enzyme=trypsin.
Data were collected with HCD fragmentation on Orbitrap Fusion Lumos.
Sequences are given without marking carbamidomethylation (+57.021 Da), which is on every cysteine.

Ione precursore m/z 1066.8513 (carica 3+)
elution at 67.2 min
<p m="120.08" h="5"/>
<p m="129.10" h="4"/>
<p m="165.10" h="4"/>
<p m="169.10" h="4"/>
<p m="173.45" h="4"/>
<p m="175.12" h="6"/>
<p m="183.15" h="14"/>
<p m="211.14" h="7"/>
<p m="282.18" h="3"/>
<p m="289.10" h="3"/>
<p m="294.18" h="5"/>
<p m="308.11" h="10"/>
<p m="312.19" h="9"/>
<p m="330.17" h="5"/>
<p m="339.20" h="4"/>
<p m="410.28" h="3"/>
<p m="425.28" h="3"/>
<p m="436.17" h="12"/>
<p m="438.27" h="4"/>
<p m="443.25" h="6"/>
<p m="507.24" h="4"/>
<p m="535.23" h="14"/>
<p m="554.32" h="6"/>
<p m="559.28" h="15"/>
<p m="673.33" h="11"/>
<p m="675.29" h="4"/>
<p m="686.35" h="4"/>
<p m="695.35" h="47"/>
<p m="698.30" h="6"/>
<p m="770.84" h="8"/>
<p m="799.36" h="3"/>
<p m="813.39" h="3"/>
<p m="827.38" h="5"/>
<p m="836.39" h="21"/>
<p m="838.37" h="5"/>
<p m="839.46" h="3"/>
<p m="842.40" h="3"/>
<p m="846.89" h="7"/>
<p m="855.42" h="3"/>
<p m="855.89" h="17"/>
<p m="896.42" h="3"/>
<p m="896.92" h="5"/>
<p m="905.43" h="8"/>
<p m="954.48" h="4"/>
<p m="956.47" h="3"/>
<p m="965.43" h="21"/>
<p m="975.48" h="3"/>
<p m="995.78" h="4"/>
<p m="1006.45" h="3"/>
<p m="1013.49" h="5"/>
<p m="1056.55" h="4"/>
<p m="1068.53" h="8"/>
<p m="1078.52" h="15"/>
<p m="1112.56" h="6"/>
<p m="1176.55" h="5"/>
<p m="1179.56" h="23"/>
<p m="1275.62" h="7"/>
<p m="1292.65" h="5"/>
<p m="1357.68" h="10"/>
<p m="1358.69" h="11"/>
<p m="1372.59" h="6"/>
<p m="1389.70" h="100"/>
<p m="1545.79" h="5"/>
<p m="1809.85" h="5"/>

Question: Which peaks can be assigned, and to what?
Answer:
F immonium 120.08
internal PA 169.10
y1 175.12
internal PI-28 183.15
internal PI 211.14
internal PAL 282.18
internal CQ 289.10
internal PIT-18 294.18
b2 308.11
internal PIT 312.19
internal PALG 339.20
internal PITL 425.28
b3 436.17
internal PALGV 438.27
a4 507.24
b4 535.23
internal PITLE 554.32
y5 559.28
y6 673.33
y12-18^2 686.35
y12^2 695.35
b5 698.30
b14^2 770.84
b15^2 827.38
y7 836.39
b16-18^2 846.89
b16^2 855.89
b17-18^2 896.42
b17-17^2 896.92
b17^2 905.43
y8 965.43
y9 1078.52
y10 1179.56
y11-17 1275.62
y11 1292.65
b12 1372.59
y12 1389.70
y14 1545.79
b17 1809.85

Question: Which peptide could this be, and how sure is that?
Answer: FCQVYSADKGDTPALGVPITLEYNPTADR
Confidence in the match: 99%
Runners-up: none close

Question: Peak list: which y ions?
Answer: y1, y5, y6, y7, y8, y9, y10, y11, y12 and y14.

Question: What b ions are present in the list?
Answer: b2, b3, b4, b5, b12, b14, b15, b16 and b17.

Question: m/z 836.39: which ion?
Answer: m/z 836.39 corresponds to y7, i.e. the last 7 residues (YNPTADR), charge 1+.